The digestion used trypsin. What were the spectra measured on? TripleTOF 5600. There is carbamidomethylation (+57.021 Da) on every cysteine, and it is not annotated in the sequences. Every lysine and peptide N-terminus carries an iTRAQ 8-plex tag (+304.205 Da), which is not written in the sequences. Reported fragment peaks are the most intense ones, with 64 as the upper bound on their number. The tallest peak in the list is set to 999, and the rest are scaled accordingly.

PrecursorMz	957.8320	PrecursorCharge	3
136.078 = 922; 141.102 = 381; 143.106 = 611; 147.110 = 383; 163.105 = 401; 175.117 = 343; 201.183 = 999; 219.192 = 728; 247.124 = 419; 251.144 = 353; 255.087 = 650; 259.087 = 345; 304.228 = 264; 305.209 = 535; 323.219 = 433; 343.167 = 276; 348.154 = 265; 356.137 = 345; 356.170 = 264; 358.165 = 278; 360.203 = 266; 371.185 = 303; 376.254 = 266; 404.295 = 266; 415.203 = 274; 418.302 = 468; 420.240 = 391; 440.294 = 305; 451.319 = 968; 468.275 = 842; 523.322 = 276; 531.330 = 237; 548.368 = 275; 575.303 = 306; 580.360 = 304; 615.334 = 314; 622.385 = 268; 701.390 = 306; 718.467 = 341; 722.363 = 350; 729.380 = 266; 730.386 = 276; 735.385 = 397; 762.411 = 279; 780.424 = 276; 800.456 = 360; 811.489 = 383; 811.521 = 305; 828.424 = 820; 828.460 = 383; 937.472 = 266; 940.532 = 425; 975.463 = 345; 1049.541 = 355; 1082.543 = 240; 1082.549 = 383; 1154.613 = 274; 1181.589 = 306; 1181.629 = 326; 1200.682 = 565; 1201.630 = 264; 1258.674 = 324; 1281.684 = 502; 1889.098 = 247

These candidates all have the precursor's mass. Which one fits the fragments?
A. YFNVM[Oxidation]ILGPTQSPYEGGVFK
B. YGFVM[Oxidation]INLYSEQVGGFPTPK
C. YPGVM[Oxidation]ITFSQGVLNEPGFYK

A, which is YFNVM[Oxidation]ILGPTQSPYEGGVFK. Ion matches (b and y): 11 for A, 4 for B and 3 for C.

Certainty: 99%
Peak annotations: imm. Y = 136.08 | intact tag = 305.21 | internal SPY = 348.15 | a1 = 440.29 | y1 = 451.32 | b1 = 468.28 | b2 = 615.33 | a3 = 701.39 | b3 = 729.38 | a4 = 800.46 | y5 = 811.49 | b4 = 828.46 | y6 = 940.53 | b5 = 975.46 | y8 = 1200.68 | b7 = 1201.63 | b8 = 1258.67